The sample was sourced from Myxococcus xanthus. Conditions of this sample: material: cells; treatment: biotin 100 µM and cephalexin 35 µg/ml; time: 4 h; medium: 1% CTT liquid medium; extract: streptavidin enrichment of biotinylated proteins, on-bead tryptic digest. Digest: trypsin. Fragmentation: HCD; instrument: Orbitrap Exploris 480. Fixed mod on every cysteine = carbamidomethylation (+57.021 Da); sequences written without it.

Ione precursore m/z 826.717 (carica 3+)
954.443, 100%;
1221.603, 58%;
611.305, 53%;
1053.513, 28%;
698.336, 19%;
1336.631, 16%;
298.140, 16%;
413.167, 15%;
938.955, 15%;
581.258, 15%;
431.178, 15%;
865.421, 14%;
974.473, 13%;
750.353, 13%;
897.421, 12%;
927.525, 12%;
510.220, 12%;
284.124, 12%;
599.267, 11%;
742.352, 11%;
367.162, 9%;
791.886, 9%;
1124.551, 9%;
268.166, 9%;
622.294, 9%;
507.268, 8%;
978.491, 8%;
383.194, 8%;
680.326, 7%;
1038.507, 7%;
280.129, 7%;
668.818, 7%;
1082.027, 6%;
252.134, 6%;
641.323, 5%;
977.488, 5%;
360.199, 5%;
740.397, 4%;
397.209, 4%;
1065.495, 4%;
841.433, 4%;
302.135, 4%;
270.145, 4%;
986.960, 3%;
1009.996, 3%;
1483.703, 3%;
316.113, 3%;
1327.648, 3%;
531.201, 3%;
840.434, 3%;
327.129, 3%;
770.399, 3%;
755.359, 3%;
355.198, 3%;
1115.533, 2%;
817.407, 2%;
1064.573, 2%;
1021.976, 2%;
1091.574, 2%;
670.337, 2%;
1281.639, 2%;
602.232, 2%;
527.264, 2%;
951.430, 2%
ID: GEESGAAFFVSDGCHPQTVEVVR [99%]
Modifications: only the fixed ones
Calculated monoisotopic mass: 2477.1281 Da
Explained intensity: 17%
Bond coverage: 11 of 22
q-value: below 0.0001
Protein match: Glycine dehydrogenase (decarboxylating) (gcvP, Q1D7X2)
Taxon: Myxococcus xanthus
Observed mass: 2477.129 Da
Identified fragments:
954.443, 100% ?;
1221.603, 58% ?;
611.305, 53% ?;
1053.513, 28% ?;
698.336, 19% ?;
1336.631, 16% ?;
298.140, 16% ?;
413.167, 15% ?;
938.955, 15% y16(2+);
581.258, 15% ?;
431.178, 15% ?;
865.421, 14% y15(2+);
974.473, 13% y17(2+);
750.353, 13% ?;
897.421, 12% ?;
927.525, 12% y8;
510.220, 12% ?;
284.124, 12% ?;
599.267, 11% ?;
742.352, 11% y13(2+);
367.162, 9% ?;
791.886, 9% y14(2+);
1124.551, 9% ?;
268.166, 9% ?;
622.294, 9% ?;
507.268, 8% ?;
978.491, 8% ?;
383.194, 8% ?;
680.326, 7% ?;
1038.507, 7% y19(2+);
280.129, 7% ?;
668.818, 7% ?;
1082.027, 6% y20(2+);
252.134, 6% ?;
641.323, 5% y11(2+);
977.488, 5% ?;
360.199, 5% ?;
740.397, 4% ?;
397.209, 4% ?;
1065.495, 4% ?;
841.433, 4% ?;
302.135, 4% ?;
270.145, 4% ?;
986.960, 3% ?;
1009.996, 3% y18(2+);
1483.703, 3% y13;
316.113, 3% b3;
1327.648, 3% ?;
531.201, 3% b6;
840.434, 3% ?;
327.129, 3% ?;
770.399, 3% ?;
755.359, 3% ?;
355.198, 3% ?;
1115.533, 2% ?;
817.407, 2% ?;
1064.573, 2% y9;
1021.976, 2% ?;
1091.574, 2% ?;
670.337, 2% ?;
1281.639, 2% y11;
602.232, 2% b7;
527.264, 2% ?;
951.430, 2% ?
Likely also present: ESVDPAVGFQDFQGR (2+), giving y3 360.199, b4 431.178, y4 507.268, b6 599.267, y5 622.294, b7 698.336, y6 750.353, b8 755.359, y7 897.421, y8 954.443, y9 1053.513, y10 1124.551, y11 1221.603, y12 1336.631